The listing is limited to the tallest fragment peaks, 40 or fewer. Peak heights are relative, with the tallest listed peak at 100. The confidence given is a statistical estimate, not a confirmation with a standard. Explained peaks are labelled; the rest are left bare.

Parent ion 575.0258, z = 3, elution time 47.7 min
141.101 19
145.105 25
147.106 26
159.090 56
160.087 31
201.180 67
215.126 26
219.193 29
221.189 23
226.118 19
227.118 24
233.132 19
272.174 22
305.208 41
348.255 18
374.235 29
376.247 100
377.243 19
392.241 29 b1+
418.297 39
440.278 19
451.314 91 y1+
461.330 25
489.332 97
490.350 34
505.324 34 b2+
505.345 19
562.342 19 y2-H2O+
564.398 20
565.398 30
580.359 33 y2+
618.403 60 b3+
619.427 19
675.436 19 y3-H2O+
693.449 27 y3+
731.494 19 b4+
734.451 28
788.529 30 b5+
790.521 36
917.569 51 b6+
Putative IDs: {"(itraq8)-SILIGEILEK(itraq8)": "99%"}
Error: -11.4 ppm; Explained intensity: 30%; Cleavages seen: 9 of 9; Protein match: mRNA cap guanine-N(7) methyltransferase (Rnmt, Q9D0L8); Position in protein: 170-179; Precursor neutral mass: 1722.056 Da; Order taken from the database: none

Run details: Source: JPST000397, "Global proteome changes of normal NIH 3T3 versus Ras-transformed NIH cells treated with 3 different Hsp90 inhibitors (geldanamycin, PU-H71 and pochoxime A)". The sample derives from Mus musculus. Sample conditions: material: cultured fibroblast cells; time: 24 h treatment; medium: DMEM with 10% fetal bovine serum; mixed in run: normal NIH-3T3 and Ras-transformed NIH-3T3 cells treated with vehicle (DMSO), geldanamycin, PU-H71 or pochoxime A. Proteolysis was carried out with trypsin. Instrument used: TripleTOF 5600.